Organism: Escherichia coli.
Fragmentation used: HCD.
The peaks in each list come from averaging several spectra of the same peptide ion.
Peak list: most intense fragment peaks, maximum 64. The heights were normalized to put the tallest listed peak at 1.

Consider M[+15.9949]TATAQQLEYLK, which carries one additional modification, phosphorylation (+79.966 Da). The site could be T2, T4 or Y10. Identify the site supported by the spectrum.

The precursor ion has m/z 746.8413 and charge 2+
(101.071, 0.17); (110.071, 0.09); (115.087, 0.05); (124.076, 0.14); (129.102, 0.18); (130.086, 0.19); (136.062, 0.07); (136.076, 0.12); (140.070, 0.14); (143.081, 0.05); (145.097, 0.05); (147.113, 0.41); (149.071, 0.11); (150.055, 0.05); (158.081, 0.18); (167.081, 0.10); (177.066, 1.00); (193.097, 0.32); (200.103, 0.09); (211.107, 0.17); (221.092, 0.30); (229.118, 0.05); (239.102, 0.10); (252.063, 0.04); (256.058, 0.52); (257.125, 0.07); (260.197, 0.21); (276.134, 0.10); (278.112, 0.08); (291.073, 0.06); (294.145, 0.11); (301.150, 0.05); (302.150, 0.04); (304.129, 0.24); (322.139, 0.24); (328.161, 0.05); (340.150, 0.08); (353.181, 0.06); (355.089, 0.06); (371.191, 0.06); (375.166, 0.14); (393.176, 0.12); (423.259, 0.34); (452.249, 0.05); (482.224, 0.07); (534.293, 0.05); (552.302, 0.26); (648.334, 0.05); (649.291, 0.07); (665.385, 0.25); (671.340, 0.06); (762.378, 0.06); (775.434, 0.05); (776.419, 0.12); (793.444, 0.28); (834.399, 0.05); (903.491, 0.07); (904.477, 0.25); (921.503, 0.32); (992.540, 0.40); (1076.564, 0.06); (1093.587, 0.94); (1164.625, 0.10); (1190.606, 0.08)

The peptide is M[+15.9949]T[+79.9663]ATAQQLEYLK, with the modification on T2. For y_9 at 1093.587 and y_10 at 1164.625, T2 gives a match and placement on T4 gives none. y_3 at 423.259, y_8 at 992.540 and y_9 at 1093.587 can be matched with the modification on T2, but not with it on Y10.

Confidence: firm
Peak identities:
| m/z | ion |
|---|---|
| 147.11 | y_1 |
| 260.20 | y_2 |
| 423.26 | y_3 |
| 552.30 | y_4 |
| 665.39 | y_5 |
| 793.44 | y_6 |
| 921.50 | y_7 |
| 992.54 | y_8 |
| 1093.59 | y_9 |
| 1164.63 | y_10 |
| 129.10 | y_1-18 |
| 130.09 | y_1-17 |
| 534.29 | y_4-18 |
| 775.43 | y_6-18 |
| 776.42 | y_6-17 |
| 903.49 | y_7-18 |
| 904.48 | y_7-17 |
| 452.25 | y_7-18^2 |
| 1076.56 | y_9-17 |
| 200.10 | AQ internal |
| 257.13 | QQ internal |
| 301.15 | TAQ internal |
| 328.16 | AQQ internal |
| 353.18 | QLE-18 internal |
| 371.19 | QLE internal |
| 101.07 | imm. Q |
| 136.08 | imm. Y |